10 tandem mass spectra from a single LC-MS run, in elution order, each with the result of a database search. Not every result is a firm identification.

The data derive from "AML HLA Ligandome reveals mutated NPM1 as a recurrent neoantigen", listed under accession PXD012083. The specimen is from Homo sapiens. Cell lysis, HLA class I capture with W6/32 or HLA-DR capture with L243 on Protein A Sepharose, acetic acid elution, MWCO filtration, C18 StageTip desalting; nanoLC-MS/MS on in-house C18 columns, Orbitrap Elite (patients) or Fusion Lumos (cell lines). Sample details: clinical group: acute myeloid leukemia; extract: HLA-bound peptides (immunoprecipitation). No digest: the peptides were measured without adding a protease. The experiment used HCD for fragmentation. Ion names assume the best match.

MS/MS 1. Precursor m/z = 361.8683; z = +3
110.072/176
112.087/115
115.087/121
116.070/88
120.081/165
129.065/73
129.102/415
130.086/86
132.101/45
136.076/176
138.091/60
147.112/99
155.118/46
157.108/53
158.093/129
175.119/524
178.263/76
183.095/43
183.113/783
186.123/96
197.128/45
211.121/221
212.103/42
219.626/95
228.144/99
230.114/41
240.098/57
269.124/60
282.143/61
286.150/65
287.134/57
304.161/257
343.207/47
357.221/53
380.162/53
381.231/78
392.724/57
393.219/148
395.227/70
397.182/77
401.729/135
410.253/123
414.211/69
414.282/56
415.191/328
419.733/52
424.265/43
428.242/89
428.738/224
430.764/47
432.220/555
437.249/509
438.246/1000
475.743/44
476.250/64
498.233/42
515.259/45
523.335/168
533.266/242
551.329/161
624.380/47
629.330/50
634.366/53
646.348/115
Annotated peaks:
- 175.119: y1+
- 533.266: y4+
- 646.348: y5+
- 401.729: y6++
- 282.143: b3+
- 438.246: b4+
- 219.626: b4++
- 551.329: b5+
- 157.108: y1-H2O+
- 158.093: y1-NH3+
- 515.259: y4-H2O+
- 629.330: y5-NH3+
- 392.724: y6-H2O++
- 393.219: y6-NH3++
- 410.253: a4+
- 523.335: a5+
- 357.221: SRL internal
- 112.087: immonium R-NH3
Interpretation: PPSRLQETR
Reliability: 65%
Competing matches: PPSRLQTER [10%]; another sequence or form [25%]
The peaks leave doubt about the order of one residue pair.

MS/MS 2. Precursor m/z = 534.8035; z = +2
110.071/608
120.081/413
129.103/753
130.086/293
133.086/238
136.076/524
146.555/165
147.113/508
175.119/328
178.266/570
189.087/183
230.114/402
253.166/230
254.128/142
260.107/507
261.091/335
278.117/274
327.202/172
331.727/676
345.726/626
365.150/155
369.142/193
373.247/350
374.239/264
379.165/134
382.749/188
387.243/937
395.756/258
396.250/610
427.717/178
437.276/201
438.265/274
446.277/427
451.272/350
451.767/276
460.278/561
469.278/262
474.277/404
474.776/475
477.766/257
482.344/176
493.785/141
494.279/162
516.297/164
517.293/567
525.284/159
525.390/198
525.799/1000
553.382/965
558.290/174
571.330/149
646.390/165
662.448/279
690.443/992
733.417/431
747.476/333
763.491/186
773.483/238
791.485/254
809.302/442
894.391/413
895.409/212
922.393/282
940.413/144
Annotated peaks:
- 278.117: y2+
- 379.165: y3+
- 482.344: b4+
- 553.382: b5+
- 690.443: b6+
- 345.726: b6++
- 791.485: b7+
- 396.250: b7++
- 460.278: b8++
- 260.107: y2-H2O+
- 261.091: y2-NH3+
- 253.166: b2-NH3+
- 773.483: b7-H2O+
- 387.243: b7-H2O++
- 451.272: b8-H2O++
- 451.767: b8-NH3++
- 525.390: a5+
- 662.448: a6+
- 763.491: a7+
- 525.799: precursor-H2O++
- 110.071: immonium H
Interpretation: IRVIAHTQM
Reliability: 95%
Molecular formula: C46H81N15O12S | Protein: Large ribosomal subunit protein uL3 (RPL3, P39023) | Residues: 160-168 | Species: Homo sapiens | Stretches of unproven order: I1-I4

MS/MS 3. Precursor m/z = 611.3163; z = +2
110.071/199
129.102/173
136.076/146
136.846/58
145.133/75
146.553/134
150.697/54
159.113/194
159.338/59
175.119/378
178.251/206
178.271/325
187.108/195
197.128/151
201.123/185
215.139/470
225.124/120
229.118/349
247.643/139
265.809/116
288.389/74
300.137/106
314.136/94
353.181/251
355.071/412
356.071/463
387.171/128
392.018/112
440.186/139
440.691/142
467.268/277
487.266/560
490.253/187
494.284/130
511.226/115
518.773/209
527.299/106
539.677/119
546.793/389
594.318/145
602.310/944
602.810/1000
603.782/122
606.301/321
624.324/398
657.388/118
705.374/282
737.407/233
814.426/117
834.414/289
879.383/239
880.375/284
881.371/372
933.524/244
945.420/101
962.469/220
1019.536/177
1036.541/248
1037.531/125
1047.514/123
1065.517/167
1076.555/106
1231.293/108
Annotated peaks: nothing assigned
Interpretation: unassigned

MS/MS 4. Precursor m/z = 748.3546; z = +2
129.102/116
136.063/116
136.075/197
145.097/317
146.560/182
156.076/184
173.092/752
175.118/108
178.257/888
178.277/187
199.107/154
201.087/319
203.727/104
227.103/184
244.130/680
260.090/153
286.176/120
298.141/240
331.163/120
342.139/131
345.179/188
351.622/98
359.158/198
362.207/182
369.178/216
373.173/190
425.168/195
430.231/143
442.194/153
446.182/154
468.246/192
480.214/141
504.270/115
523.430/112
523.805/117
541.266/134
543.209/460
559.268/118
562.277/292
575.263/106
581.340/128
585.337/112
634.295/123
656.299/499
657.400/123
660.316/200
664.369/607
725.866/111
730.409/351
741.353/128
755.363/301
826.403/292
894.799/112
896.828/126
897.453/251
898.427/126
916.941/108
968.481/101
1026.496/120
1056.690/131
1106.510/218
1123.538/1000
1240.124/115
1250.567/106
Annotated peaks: nothing assigned
Interpretation: unidentified

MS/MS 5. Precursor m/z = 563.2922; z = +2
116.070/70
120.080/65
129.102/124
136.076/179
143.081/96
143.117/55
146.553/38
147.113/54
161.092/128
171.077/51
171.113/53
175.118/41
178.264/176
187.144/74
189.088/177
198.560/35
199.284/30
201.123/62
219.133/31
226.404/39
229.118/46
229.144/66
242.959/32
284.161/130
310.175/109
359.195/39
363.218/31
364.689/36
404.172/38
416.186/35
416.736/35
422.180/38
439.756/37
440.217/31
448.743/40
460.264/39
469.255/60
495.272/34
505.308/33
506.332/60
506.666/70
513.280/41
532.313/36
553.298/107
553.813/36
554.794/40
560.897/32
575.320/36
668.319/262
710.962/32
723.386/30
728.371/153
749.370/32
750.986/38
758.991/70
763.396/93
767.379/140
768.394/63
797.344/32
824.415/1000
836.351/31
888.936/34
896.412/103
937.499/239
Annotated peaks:
- 147.113: y1+
- 310.175: y2+
- 553.298: y5+
- 668.319: y6+
- 767.379: y7+
- 824.415: y8+
- 937.499: y9+
- 469.255: y9++
- 189.088: b2+
- 359.195: b4+
- 129.102: y1-H2O+
- 749.370: y7-H2O+
- 171.077: b2-H2O+
- 284.161: b3-H2O+
- 161.092: a2+
- 143.117: IG-CO internal
- 171.113: IG internal
- 136.076: immonium Y
Interpretation: STIGVDGSVYK
Reliability: 98%
Molecular formula: C49H80N12O18 | Protein: Hexokinase-2 (HK2, P52789) | Residues: 408-418 | Species: Homo sapiens | Stretches of unproven order: S1-T2, G7-V9

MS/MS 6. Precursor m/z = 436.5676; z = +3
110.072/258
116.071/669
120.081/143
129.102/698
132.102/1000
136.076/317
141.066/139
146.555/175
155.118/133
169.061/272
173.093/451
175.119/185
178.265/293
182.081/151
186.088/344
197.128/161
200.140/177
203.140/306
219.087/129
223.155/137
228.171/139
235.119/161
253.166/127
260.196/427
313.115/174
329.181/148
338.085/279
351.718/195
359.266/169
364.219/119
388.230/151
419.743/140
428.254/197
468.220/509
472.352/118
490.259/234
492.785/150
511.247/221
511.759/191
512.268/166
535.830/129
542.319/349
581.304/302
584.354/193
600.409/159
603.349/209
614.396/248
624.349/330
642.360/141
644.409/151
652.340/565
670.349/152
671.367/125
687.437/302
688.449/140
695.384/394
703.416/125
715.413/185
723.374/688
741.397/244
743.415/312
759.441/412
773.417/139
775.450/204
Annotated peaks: nothing assigned
Interpretation: unidentified

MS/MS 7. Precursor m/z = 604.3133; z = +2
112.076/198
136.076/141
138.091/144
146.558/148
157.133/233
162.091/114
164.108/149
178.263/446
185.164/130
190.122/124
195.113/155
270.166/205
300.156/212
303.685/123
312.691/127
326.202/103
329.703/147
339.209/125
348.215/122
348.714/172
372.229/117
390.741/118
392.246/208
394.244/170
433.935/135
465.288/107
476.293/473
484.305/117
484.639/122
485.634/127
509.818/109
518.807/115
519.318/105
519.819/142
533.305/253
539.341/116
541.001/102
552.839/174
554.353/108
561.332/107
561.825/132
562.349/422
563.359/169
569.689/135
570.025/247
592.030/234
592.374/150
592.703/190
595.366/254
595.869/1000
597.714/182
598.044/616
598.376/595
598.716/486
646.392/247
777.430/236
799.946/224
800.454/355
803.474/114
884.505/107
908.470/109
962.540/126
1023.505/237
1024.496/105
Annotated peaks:
- 533.305: y5+
- 646.392: y6+
- 777.430: y7+
- 908.470: y8+
- 1023.505: y9+
- 300.156: b3+
- 157.133: a2+
Interpretation: ALDMMLTGRSI
Reliability: 90%
Molecular formula: C50H90N14O16S2 | Protein: Trifunctional enzyme subunit alpha, mitochondrial (HADHA, P40939) | Residues: 197-207 | Species: Homo sapiens | Stretches of unproven order: A1-L2, T7-I11

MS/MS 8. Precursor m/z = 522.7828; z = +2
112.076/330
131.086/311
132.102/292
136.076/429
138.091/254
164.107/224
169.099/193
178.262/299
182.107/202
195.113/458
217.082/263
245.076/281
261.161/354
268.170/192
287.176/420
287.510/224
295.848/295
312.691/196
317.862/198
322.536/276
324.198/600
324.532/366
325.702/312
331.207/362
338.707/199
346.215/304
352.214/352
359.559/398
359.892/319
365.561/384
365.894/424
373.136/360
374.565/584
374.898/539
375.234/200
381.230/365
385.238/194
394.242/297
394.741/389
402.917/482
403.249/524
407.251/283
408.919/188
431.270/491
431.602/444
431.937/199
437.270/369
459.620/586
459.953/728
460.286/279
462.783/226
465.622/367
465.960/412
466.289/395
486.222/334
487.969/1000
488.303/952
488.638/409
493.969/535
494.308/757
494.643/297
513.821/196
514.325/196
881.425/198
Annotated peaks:
- 132.102: y1+
- 245.076: b2+
- 373.136: b3+
- 486.222: b4+
- 217.082: a2+
Interpretation: DEQLLTNVL
Reliability: 45%
Competing matches: another sequence or form [55%]

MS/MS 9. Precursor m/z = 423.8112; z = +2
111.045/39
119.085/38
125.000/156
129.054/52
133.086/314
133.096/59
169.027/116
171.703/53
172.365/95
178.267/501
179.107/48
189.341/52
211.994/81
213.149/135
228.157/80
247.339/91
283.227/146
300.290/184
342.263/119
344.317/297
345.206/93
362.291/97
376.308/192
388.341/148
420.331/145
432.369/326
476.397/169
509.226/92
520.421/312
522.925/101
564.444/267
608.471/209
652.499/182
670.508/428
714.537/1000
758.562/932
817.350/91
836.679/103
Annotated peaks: nothing assigned
Interpretation: unidentified

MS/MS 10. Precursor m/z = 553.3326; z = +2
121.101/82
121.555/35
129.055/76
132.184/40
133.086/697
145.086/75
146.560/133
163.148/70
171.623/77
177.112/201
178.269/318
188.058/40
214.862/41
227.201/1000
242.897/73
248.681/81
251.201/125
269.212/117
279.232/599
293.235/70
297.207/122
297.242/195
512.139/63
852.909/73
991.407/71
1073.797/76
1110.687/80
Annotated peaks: nothing assigned
Interpretation: unknown